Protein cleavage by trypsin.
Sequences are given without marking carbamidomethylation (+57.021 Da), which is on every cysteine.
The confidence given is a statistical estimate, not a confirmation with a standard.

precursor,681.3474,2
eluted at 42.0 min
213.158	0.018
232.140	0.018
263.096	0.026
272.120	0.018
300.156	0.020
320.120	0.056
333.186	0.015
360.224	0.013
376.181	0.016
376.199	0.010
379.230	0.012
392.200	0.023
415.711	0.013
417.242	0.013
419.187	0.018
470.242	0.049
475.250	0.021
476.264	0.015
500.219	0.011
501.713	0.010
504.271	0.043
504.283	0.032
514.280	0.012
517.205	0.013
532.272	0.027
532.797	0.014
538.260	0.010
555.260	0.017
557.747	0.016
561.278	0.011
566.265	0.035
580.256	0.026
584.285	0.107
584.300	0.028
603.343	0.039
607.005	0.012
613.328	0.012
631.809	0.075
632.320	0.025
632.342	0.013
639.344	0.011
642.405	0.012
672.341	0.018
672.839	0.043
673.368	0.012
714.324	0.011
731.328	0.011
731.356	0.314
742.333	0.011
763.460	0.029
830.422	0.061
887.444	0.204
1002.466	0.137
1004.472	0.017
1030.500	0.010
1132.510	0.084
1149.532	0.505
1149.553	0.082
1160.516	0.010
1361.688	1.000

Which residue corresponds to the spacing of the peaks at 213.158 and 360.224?
A residue mass of 147.068, that of phenylalanine (F), matches the observed gap of 147.066.

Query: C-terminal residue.
Arginine, written R.

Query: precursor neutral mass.
Subtract 1.00728 from the m/z and multiply the result by 2: 1360.680 Da.

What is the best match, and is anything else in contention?
VIFDGVFNHTGR (prob. 99%)

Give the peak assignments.
1361.688 precursor, 731.356 y6, 887.444 y8, 1002.466 y9, 584.285 y5, 1132.510 y10-NH3, 1149.553 y10, 631.809 y11++, 830.422 y7, 320.120 int(FDG), 470.242 y4, 672.839 precursor-NH3++, 566.265 y10-H2O++, 532.272 b5, 475.250 b4, 672.341 precursor-H2O++, 272.120 int(DGV), 419.187 int(FDGV), 213.158 b2, 232.140 y2, 376.181 int(IFD), 333.186 y3, 360.224 b3, 415.711 y7++, 613.328 b6-H2O, 500.219 int(FNHT), 714.324 y6-NH3

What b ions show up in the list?
b2, b3, b4 and b5.

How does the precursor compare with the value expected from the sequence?
The calculated m/z equals 681.3517; accordingly, the error equals -6.3 ppm.

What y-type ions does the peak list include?
y2, y3, y4, y5, y6, y7, y8, y9, y10 and y11.